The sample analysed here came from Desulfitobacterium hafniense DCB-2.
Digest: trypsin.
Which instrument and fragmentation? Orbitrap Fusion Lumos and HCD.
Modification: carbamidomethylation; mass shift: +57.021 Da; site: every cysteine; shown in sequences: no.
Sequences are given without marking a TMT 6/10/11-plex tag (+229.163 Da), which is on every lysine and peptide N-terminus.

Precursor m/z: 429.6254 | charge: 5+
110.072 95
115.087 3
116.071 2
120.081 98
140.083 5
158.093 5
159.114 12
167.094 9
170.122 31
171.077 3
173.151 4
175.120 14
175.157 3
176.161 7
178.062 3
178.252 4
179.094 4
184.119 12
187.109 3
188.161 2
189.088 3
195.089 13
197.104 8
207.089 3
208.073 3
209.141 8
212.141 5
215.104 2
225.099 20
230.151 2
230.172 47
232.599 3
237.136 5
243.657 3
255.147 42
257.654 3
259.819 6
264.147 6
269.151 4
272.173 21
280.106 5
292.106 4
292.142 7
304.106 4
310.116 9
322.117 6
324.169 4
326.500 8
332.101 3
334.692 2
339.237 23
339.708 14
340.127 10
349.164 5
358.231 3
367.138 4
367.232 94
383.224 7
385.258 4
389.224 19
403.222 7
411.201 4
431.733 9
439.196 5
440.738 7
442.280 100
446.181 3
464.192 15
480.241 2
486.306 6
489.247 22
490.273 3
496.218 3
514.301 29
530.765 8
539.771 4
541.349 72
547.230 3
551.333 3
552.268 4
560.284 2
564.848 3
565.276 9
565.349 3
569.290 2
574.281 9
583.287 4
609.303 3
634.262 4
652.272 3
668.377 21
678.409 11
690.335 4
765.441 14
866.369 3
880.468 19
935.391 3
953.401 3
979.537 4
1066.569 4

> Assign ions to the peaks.
175.120 is y1 +R, 272.173 is y2 +P, 385.258 is y3 +L, 442.280 is y4 +G, 541.349 is y5 +V, 678.409 is y6 +H, 339.708 is y6(2+), 765.441 is y7 +S, 383.224 is y7(2+), 880.468 is y8 +D, 440.738 is y8(2+), 979.537 is y9 +V, 490.273 is y9(2+), 1066.569 is y10 +S, 367.232 is b1 +H, 184.119 is b1(2+), 514.301 is b2 +F, 257.654 is b2(2+), 668.377 is b4 +PG, 334.692 is b4(2+), 403.222 is b5(2+) +H, 269.151 is b5(3+), 431.733 is b6(2+) +G, 489.247 is b7(2+) +D, 326.500 is b7(3+), 539.771 is b8(2+) +T, 583.287 is b9(2+) +S, 690.335 is b11(2+) +VD, 158.093 is y1-17, 255.147 is y2-17, 480.241 is b7-18(2+), 530.765 is b8-18(2+), 574.281 is b9-18(2+), 339.237 is a1, 486.306 is a2, 159.114 is SV-28 internal, 167.094 is GH-28 internal, 171.077 is TS-18 internal, 187.109 is SV internal, 189.088 is TS internal, 195.089 is GH internal, 197.104 is SH-28 internal, 207.089 is SH-18 internal, 209.141 is HV-28 internal, 215.104 is VD internal, 225.099 is SH internal, 237.136 is HV internal, 292.142 is PGH internal, 310.116 is HGD internal, 322.117 is DSH-18 internal, 324.169 is SHV internal, 340.127 is DSH internal, 349.164 is PGHG internal, 367.138 is GHGD internal, 439.196 is VDSH internal, 464.192 is PGHGD internal, 110.072 is immonium H, 120.081 is immonium F, 230.172 is whole tag

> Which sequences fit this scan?
  HFPGHGDTSVDSHVGLPR 0.99

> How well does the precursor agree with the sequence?
Expected m/z 429.6225; deviation +6.7 ppm.

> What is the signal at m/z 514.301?
m/z 514.301 is b2: the first 2 residues (HF), charge 1+.